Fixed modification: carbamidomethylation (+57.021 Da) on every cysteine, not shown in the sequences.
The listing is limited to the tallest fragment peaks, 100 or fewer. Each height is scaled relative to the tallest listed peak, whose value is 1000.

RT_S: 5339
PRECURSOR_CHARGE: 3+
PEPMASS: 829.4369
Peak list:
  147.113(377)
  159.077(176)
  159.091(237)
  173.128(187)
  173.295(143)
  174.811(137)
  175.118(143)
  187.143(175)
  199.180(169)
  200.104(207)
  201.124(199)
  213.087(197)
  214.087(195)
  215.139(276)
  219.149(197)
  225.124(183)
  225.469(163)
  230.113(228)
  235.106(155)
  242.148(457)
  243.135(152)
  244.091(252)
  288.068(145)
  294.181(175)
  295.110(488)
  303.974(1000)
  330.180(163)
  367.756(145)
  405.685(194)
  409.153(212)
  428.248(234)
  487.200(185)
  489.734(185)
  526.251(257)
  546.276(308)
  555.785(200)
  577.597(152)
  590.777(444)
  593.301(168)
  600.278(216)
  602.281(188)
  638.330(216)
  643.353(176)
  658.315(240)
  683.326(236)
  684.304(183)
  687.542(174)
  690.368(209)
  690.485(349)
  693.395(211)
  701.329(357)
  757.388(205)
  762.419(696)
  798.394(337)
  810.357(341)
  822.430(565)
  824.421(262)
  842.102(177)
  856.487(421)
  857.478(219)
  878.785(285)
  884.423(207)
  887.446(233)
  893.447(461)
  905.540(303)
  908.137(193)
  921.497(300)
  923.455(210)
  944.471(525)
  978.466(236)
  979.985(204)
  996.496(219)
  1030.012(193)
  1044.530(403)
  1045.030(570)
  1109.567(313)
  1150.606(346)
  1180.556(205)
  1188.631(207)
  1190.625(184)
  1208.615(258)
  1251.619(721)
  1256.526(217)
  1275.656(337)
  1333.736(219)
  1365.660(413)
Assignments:
147.113	y1
230.113	int(GAT)
244.091	int(EGG)
294.181	y2
487.200	b4
489.734	b9-H2O^2
546.276	b10-H2O^2
600.278	b5
683.326	b6-H2O
693.395	y7
701.329	b6
798.394	b7
822.430	y8
824.421	b15-NH3^2
921.497	y9
978.466	b9-H2O
996.496	b9
1109.567	b10
1150.606	y11
1190.625	b11-H2O
1208.615	b11
Peptide candidates:
* GYHEITPPTLVQTQVEGGATLFK - 0.99
Modified residues: none | Molecular formula: C113H176N28O35 | Intensity explained: 25% | Bonds covered: 13 of 22 | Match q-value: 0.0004 | Precursor neutral mass: 2485.289 Da | Stretches of unproven order: G1-E4, P8-T9, T13-Q14, G17-L21
Likely co-fragmented peptide: FM(ox)NPFNMPNLYQK/2 at m/z 830.38, with b2 295.110, b3 409.153, y6 762.419, y10 1251.619, y11 1365.660

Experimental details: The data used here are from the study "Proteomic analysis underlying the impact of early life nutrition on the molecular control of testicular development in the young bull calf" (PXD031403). Organism: Bos taurus. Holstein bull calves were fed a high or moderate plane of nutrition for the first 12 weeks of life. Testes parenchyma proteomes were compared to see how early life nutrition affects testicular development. Recorded for this sample: material: testes parenchyma. Protein cleavage by trypsin. Fragmentation: HCD; instrument: Q Exactive.